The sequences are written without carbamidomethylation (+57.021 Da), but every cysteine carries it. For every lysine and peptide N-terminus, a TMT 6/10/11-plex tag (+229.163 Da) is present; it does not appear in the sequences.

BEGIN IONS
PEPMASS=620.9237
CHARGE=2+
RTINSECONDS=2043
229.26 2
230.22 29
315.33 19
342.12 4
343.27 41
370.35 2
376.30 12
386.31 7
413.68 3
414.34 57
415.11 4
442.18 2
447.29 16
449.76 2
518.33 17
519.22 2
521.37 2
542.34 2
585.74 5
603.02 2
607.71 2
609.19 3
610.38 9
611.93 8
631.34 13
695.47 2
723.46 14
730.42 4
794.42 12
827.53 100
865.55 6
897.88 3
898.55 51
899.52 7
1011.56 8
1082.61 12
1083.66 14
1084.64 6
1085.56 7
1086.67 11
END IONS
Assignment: IAPVLAAK, almost certain, 99%
Mass error: +0.7 ppm
Matched intensity: 76%
Backbone bonds with an ion: 7 of 7
Observed mass: 1239.833 Da
Interpreted peaks: 376.30 (y1), 447.29 (y2), 518.33 (y3), 631.34 (y4), 730.42 (y5), 827.53 (y6), 898.55 (y7), 343.27 (b1), 610.38 (b4), 723.46 (b5), 794.42 (b6), 865.55 (b7), 315.33 (a1), 386.31 (a2), 414.34 (b2 or y6 2+), 611.93 (parent-H2O 2+), 519.22 (y3 13C), 899.52 (y7 13C)

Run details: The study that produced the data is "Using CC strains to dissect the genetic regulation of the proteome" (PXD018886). Species: Mus musculus. Recorded for this sample: material: liver; strain: Collaborative Cross inbred strains (mixed); mixed: 10 Collaborative Cross mice of both sexes plus pooled reference channel. The peptides result from digestion with trypsin. Instrument used: Orbitrap Fusion Lumos. Fragmentation used: CID. Fragment masses are of low resolution, good to about 0.5 m/z.